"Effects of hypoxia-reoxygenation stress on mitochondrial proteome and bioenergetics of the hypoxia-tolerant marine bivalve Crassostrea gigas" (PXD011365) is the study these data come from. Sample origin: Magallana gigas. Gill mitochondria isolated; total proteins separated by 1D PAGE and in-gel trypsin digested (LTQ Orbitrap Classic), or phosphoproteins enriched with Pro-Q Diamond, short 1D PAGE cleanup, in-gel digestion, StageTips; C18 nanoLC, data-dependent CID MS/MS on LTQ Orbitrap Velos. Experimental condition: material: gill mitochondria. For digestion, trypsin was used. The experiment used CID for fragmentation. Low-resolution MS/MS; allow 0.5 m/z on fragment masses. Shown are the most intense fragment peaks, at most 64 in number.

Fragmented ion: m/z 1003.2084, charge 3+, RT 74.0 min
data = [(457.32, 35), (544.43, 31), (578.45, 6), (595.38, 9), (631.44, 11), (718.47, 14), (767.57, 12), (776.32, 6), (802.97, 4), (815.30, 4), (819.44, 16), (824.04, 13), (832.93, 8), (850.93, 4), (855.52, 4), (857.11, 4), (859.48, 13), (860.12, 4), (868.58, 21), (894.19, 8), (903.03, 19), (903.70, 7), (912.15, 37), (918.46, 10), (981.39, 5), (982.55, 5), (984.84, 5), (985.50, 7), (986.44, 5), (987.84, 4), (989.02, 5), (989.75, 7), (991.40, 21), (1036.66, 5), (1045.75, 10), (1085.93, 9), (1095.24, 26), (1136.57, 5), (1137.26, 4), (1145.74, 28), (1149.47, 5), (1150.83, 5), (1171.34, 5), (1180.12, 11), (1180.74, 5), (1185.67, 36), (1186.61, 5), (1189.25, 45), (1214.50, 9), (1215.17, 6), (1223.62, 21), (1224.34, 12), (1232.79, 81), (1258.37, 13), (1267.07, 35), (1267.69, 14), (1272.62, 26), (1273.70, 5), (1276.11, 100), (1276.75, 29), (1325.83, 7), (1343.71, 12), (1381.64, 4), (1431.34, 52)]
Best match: TLTDNQFHIPVAITLASPVAVTSSSPNVK - 99%
Elemental formula: C134H219N35O43
Theoretical neutral mass: 3006.6026 Da
Precursor mass error: +0.3 ppm
Matched intensity: 59%
Bonds covered: 11 of 28
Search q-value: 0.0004
Observed mass: 3006.603 Da
Order not shown by the fragments: T1-L15, P18-V19, P26-V28
Labelled peaks: 457.32 (y4), 544.43 (y5), 631.44 (y6), 718.47 (y7), 819.44 (y8), 918.46 (y9), 989.75 (y10), 1185.67 (y12), 1272.62 (y13), 1343.71 (y14), 832.93 (b15^2+), 868.58 (b16^2+), 912.15 (b17^2+), 1045.75 (b20^2+), 1145.74 (b22^2+), 1189.25 (b23^2+), 1276.11 (b25^2+), 1431.34 (b28^2+), 1325.83 (y14-H2O), 767.57 (b14-H2O^2+), 824.04 (b15-H2O^2+), 859.48 (b16-H2O^2+), 903.03 (b17-H2O^2+), 1036.66 (b20-H2O^2+), 1180.12 (b23-H2O^2+), 1186.61 (y12 isotope), 1273.70 (y13 isotope)